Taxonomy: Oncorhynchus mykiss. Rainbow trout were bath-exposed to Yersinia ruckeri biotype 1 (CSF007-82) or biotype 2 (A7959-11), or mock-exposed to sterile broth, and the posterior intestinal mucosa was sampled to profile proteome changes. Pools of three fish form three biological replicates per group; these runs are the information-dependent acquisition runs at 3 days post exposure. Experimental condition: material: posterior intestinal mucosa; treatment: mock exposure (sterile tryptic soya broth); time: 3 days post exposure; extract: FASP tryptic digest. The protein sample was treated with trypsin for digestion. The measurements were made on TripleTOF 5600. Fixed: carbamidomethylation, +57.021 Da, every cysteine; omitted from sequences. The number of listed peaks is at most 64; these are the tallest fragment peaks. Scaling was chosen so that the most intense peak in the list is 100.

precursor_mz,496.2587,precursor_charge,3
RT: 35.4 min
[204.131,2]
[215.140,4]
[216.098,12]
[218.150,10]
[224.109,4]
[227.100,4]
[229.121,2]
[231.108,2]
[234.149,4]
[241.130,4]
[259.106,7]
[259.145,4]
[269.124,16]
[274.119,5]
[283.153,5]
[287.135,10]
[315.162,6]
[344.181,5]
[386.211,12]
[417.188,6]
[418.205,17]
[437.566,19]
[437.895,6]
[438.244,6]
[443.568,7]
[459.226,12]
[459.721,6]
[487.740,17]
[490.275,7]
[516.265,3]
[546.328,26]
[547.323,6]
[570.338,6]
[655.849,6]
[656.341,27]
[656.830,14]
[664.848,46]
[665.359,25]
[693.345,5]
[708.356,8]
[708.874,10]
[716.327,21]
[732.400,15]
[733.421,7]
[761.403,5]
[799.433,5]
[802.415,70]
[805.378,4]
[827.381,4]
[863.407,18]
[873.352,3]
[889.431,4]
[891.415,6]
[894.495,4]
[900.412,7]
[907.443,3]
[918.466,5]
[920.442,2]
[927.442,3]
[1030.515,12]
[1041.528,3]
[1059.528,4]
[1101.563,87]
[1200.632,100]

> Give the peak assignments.
* 418.205 = y3 +NER
* 802.415 = y6 +IRD
* 459.226 = y7 2+ +D
* 1030.515 = y8 +I
* 1101.563 = y9 +A
* 1200.632 = y10 +V
* 664.848 = y11 2+ +Q
* 443.568 = y11 3+
* 708.356 = y12 2+ +S
* 287.135 = b3 +ASQ
* 656.830 = b12 2+
* 900.412 = y7-NH3
* 655.849 = y11-H2O 2+
* 656.341 = y11-NH3 2+
* 269.124 = b3-H2O
* 216.098 = internal SQ

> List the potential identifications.
ASQVAIDIRDNER
Match confidence: high
Competing matches: n/a